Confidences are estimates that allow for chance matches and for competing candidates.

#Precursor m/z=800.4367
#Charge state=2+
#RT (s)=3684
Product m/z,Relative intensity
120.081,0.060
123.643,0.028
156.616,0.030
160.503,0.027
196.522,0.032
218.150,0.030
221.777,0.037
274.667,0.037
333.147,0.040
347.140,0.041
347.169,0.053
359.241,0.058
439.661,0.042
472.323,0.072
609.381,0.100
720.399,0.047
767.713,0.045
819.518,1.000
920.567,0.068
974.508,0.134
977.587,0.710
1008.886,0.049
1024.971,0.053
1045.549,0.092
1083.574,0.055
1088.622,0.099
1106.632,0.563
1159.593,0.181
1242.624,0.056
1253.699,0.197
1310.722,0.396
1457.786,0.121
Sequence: AAFGFEGTPIHIIAR
ID confidence: confident
Lower-ranked matches: none in contention
Formula: C75H114N20O19
Backbone bonds with an ion: 10 of 14
Protein: GTPase Der (der, P64059)
Neutral mass: 1598.859 Da
Matched peaks: 359.241 y3; 472.323 y4; 609.381 y5; 819.518 y7; 920.567 y8; 977.587 y9; 1106.632 y10; 1253.699 y11; 1310.722 y12; 1457.786 y13; 347.169 b4; 1088.622 y10-H2O; 720.399 y13-H2O 2+; 120.081 imm(F)

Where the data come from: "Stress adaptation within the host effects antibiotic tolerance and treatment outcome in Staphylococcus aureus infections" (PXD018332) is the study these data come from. The sample analysed here came from Staphylococcus aureus. Conditions of this sample: extract: insoluble protein fraction, trypsin digest. Digestion of the proteins employed trypsin. Data were collected on Q Exactive.